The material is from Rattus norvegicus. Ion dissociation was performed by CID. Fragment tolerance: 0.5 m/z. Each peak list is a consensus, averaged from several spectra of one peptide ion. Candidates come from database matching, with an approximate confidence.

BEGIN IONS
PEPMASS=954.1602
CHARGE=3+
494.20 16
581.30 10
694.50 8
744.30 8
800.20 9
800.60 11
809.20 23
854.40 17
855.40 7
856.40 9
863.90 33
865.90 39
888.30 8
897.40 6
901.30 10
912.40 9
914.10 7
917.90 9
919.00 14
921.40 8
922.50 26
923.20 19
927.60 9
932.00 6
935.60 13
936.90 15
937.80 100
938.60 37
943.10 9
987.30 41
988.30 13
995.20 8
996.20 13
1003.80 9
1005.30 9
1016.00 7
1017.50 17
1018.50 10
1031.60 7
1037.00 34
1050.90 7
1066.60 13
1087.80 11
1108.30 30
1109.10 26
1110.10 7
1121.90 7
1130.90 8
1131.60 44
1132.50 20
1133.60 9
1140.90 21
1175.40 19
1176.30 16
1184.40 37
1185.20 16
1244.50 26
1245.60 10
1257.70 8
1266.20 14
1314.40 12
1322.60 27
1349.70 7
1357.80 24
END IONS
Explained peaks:
494.20 → y4
581.30 → y5 +S
694.50 → y6 +L
854.40 → y7 +C(cam)
1017.50 → y8 +Y
1131.60 → y9 +N
1244.50 → y10 +I
809.20 → b15++
865.90 → b16++ +I
922.50 → b17++ +N
1140.90 → b20++ +YC(cam)L
1184.40 → b21++ +S
1322.60 → b23++ +YI
1031.60 → b10-NH3
856.40 → b16-H2O++
995.20 → b18-H2O++
1357.80 → y11 or b24++
855.40 → y7 M+1
1018.50 → y8 M+1
1132.50 → y9 M+1
1245.60 → y10 M+1
Peptide: QNIQGHLGEAVIQDLINYC(cam)LSYIAK (0.90)
Formula: C127H202N34O39S
Monoisotopic mass: 2859.4589 Da
Intensity explained: 38%
Bond coverage: 8 of 24